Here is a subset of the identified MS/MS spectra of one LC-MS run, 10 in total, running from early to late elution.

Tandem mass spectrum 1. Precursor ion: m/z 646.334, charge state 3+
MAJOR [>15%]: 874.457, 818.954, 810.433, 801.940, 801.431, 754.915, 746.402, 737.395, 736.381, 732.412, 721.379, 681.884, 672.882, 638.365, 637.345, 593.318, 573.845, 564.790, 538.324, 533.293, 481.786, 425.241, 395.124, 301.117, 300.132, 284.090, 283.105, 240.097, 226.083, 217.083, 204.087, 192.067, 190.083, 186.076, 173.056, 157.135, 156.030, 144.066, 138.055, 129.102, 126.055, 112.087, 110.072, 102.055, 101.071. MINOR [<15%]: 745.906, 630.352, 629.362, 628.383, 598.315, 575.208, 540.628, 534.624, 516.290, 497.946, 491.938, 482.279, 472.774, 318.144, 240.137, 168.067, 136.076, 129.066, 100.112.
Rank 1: AIDRHQKLLAESEQQNG
Chance of being right: 99%
Alternative assignments: none
Explained peaks:
ion	m/z
imm Q	101.071
imm E	102.055
imm H	110.072
imm R-NH3	112.087
a2	157.135
y2-NH3	173.056
y2	190.083
internal ES	217.083
y3-H2O	300.132
y3-NH3	301.117
y3	318.144
b7++	425.241
b8-H2O++	472.774
b8++	481.786
b9++	538.324
b10++	573.845
b5	593.318
b11-H2O++	629.362
b11++	638.365
b12-H2O++	672.882
b12++	681.884
b6	721.379
b13-H2O++	737.395
b13++	746.402
b14-H2O++	801.431
b14++	810.433
b15++	874.457

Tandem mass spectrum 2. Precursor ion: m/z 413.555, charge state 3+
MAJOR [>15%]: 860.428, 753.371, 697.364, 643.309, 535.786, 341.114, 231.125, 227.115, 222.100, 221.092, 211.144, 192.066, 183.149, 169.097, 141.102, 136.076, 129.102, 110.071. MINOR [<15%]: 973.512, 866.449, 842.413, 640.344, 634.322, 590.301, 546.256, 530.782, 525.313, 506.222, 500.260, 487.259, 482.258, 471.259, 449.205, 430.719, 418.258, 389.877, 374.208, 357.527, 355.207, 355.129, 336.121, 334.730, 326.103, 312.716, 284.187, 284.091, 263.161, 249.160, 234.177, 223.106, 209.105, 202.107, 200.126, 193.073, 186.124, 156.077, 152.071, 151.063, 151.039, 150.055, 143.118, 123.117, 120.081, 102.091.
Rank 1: APPLYGDLGKHA
Chance of being right: 99%
Alternative assignments: none
Explained peaks:
ion	m/z
imm H	110.071
imm Y	136.076
a2	141.102
b2	169.097
y2-H2O	209.105
y2	227.115
y5++	263.161
internal YGD	336.121
y3	355.207
y10+++	357.527
internal PLY	374.208
y11+++	389.877
y8++	430.719
internal LYGD	449.205
internal PPLY	471.259
y9++	487.259
y5	525.313
y10++	535.786
internal PLYGD	546.256
y6	640.344
internal PPLYGD	643.309
y7	697.364
y8-H2O	842.413
y8	860.428
b9-H2O	866.449
y9	973.512

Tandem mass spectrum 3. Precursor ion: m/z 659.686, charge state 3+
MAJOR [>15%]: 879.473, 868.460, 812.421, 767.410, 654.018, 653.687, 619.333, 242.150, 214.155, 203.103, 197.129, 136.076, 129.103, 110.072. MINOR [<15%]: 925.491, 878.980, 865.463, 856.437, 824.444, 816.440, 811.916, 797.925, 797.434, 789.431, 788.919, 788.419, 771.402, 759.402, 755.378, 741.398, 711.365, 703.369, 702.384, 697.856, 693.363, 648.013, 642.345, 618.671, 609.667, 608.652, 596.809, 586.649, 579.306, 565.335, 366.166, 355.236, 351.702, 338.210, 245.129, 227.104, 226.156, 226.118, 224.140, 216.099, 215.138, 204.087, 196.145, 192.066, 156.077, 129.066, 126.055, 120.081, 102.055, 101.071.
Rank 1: QLLLDHAKDSSKKFYPS
Chance of being right: 90%
Alternative assignments: none
Explained peaks:
ion	m/z
a1	101.071
imm H	110.072
imm F	120.081
imm Y	136.076
y2	203.103
a2	214.155
b2-H2O	224.140
b2	242.150
b3-NH3	338.210
b6-H2O++	351.702
b3	355.236
y3	366.166
b5-H2O	565.335
y15+++	579.306
p-H2O+++	653.687
p-NH3+++	654.018
y12++	697.856
b6-H2O	702.384
b6-NH3	703.369
y13++	755.378
b14-H2O++	797.434
b14-NH3++	797.925
y14++	811.916
y14++ iso1	812.421
y15++	868.460
b15-H2O++	878.980
b15-NH3++	879.473
y8-H2O	925.491

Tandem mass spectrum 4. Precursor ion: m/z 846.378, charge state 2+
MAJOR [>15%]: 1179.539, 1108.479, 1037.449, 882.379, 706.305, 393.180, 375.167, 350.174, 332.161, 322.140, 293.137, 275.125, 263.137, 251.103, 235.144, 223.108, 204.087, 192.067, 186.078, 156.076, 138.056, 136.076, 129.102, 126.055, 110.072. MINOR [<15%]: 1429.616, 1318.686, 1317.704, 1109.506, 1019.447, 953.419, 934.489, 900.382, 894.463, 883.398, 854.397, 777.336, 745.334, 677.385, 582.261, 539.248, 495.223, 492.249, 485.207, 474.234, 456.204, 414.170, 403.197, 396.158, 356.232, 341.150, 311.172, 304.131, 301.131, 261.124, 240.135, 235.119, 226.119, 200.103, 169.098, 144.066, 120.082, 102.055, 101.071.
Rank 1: VYSYAAPYASYYHH
Chance of being right: 99%
Alternative assignments: none
Explained peaks:
ion	m/z
imm H	110.072
imm Y	136.076
y1	156.076
internal AP	169.098
internal YS-CO	223.108
a2	235.144
internal AAP	240.135
internal YS	251.103
internal PY	261.124
b2	263.137
y2-H2O	275.125
y2	293.137
internal YH	301.131
internal SYA-H2O	304.131
internal SYA	322.140
b3-H2O	332.161
b3	350.174
internal SYAA	393.180
internal YSY-H2O	396.158
internal YAAP	403.197
internal YSY	414.170
y3	456.204
internal YSYA	485.207
b4-H2O	495.223
internal PYASY	582.261
y5	706.305
y6	777.336
y8-H2O	1019.447
y8	1037.449
y9	1108.479
y10	1179.539
y12	1429.616

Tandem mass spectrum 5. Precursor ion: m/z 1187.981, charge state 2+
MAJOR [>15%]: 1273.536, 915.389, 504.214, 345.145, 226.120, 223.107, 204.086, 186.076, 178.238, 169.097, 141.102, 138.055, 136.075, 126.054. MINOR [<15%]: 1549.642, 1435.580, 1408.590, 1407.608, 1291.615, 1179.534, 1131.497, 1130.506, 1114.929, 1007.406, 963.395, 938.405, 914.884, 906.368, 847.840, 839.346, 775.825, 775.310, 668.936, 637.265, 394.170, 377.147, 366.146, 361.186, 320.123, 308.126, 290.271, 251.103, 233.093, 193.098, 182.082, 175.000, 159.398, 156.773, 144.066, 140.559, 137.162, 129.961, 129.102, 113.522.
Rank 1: PAGYDYDRGYNYNSGYSSYY
Chance of being right: 90%
Alternative assignments: none
Explained peaks:
ion	m/z
imm Y	136.075
a2	141.102
b2	169.097
y1	182.082
internal YS-CO	223.107
b3	226.120
internal YS-H2O	233.093
internal YS	251.103
internal SGY	308.126
y2	345.145
b5	504.214
b13++	775.310
b8	938.405
b17-H2O++	963.395
b18-NH3++	1007.406
a12	1407.608
b12	1435.580
b13	1549.642

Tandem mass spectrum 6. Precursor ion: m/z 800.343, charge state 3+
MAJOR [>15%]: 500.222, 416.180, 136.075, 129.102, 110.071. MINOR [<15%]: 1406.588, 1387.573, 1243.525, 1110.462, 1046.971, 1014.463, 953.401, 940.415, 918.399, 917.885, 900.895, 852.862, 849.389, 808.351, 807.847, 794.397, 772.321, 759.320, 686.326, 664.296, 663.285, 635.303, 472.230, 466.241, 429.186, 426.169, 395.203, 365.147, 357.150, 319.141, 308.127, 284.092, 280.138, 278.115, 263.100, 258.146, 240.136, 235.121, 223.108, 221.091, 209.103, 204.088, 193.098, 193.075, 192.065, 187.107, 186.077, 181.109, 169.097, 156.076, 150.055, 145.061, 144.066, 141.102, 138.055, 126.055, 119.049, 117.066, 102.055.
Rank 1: SGYGYAPHGGYYGGYYGYAHAPA
Chance of being right: 99%
Alternative assignments: none
Explained peaks:
ion	m/z
imm H	110.071
a2	117.066
imm Y	136.075
b2	145.061
y2-H2O	169.097
internal AH-CO	181.109
y2	187.107
internal GY-CO	193.098
internal AH	209.103
internal GY	221.091
internal PH	235.121
y3-H2O	240.136
y3	258.146
internal GYG	278.115
internal AHA	280.138
b3	308.127
b4	365.147
y4	395.203
internal GYAH	429.186
y5	466.241
y7	686.326
y8	849.389
y17++	900.895
b11	1110.462
b14	1387.573

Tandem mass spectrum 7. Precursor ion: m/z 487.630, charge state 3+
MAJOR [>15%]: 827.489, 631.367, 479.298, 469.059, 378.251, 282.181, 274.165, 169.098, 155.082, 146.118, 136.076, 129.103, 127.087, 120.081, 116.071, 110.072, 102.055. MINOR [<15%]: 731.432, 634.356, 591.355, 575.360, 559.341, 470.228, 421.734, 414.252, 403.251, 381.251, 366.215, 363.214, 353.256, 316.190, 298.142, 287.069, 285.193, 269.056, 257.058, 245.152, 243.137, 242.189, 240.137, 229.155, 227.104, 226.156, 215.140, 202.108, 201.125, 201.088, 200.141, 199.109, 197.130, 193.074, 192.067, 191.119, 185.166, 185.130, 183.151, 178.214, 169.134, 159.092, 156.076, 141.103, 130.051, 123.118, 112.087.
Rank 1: GPVPALVPVPHKLH
Chance of being right: 90%
Alternative assignments: none
Explained peaks:
ion	m/z
imm H	110.072
a2	127.087
b2	155.082
y1	156.076
a3	226.156
internal PAL	282.181
y5++	316.190
internal PHK	363.214
internal VPAL	381.251
y11+++	403.251
y7++	414.252
y5	631.367
b8	731.432
y7	827.489

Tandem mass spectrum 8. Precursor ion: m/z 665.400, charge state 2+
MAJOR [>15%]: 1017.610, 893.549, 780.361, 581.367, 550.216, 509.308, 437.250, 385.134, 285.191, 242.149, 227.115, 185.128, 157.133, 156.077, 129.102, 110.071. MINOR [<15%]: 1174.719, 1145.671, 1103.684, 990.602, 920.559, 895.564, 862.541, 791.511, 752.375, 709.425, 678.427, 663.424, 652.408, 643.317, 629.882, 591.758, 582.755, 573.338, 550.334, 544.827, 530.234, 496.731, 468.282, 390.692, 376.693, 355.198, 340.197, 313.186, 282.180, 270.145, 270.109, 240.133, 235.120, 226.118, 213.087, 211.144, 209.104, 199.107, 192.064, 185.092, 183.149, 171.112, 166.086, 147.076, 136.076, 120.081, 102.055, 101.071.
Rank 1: ALGAPEKLIPIAH
Chance of being right: 99%
Alternative assignments: none
Explained peaks:
ion	m/z
imm E	102.055
imm H	110.071
y1	156.077
a2	157.133
internal LG	171.112
internal IP-CO	183.149
b2	185.128
y2-H2O	209.104
internal IP	211.144
internal GAP	226.118
y2	227.115
b3	242.149
internal PIA	282.180
a4	285.191
b4	313.186
y3	340.197
internal PEK	355.198
y4	437.250
internal PEKL	468.282
y9++	509.308
y10++	544.827
y5	550.334
y11++	573.338
internal PEKLI	581.367
y12++	629.882
y6	663.424
y7	791.511
b9	893.549
y8	920.559
b10	990.602
y9	1017.610
b11	1103.684
y11	1145.671
b12	1174.719

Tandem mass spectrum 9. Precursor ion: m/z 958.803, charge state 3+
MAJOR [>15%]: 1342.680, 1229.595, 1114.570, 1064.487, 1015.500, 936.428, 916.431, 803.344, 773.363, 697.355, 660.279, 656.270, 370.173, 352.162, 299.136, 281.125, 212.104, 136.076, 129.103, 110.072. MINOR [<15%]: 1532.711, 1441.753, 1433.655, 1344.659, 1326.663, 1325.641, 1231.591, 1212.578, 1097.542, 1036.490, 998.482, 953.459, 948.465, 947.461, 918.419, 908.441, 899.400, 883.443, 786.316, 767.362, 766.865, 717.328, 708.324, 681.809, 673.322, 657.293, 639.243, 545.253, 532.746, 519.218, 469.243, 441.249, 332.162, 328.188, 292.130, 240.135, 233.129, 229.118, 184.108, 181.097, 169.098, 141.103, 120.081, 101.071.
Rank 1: MRQEDIYQPNSAVLDVVIFHRDDN
Chance of being right: 99%
Alternative assignments: none
Explained peaks:
ion	m/z
imm Q	101.071
imm H	110.072
imm F	120.081
imm Y	136.076
internal PN-CO	184.108
internal PN	212.104
internal DI	229.118
internal PNS-H2O	281.125
internal YQ	292.130
internal PNS	299.136
internal VLD	328.188
internal PNSA	370.173
internal PNSAV	469.243
y4	519.218
b8++	532.746
b4	545.253
y5-NH3	639.243
y5	656.270
b5	660.279
b11++	681.809
b12-H2O++	708.324
b12++	717.328
b13++	766.865
b13++ iso1	767.362
b6	773.363
y6-NH3	786.316
y6	803.344
y7-NH3	899.400
y7	916.431
b7-H2O	918.419
b7	936.428
y8-NH3	998.482
y8	1015.500
a8	1036.490
b8	1064.487
y9-NH3	1097.542
y9	1114.570
y10-NH3	1212.578
y10	1229.595
y11-NH3	1325.641
y11	1342.680
b12	1433.655
y12	1441.753
b13	1532.711

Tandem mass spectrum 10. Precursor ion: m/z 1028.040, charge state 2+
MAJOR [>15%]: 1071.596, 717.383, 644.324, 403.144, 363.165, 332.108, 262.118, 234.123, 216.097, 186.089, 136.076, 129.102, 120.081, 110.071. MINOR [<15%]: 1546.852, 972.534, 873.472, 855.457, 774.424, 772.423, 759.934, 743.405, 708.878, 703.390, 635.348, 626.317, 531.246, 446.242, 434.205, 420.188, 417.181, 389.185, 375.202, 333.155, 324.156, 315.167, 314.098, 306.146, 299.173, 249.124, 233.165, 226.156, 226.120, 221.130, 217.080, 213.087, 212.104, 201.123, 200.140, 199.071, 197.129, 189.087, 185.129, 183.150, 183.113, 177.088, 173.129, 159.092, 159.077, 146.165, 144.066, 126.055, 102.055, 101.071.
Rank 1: DTDAKLKTVVTNFLANFTG
Chance of being right: 99%
Alternative assignments: none
Explained peaks:
ion	m/z
imm F	120.081
y2-H2O	159.077
y2	177.088
a2	189.087
b2-H2O	199.071
b2	217.080
internal LAN	299.173
y3-H2O	306.146
b3-H2O	314.098
internal DAK	315.167
y3	324.156
b3	332.108
internal ANF	333.155
internal TNF	363.165
internal NFL	375.202
b4	403.144
y4-H2O	420.188
internal ANFT	434.205
internal NFLA	446.242
b5	531.246
b6-H2O	626.317
b12-NH3++	635.348
b6	644.324
b13-NH3++	708.878
b13++	717.383
b7	772.423
b8-H2O	855.457
b8	873.472
b9	972.534
b10	1071.596
b14	1546.852

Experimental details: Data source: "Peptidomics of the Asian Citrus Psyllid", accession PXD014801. The sample comes from Diaphorina citri. Digestion protocol: none (no protease). For these measurements the instrument was Orbitrap Fusion Lumos.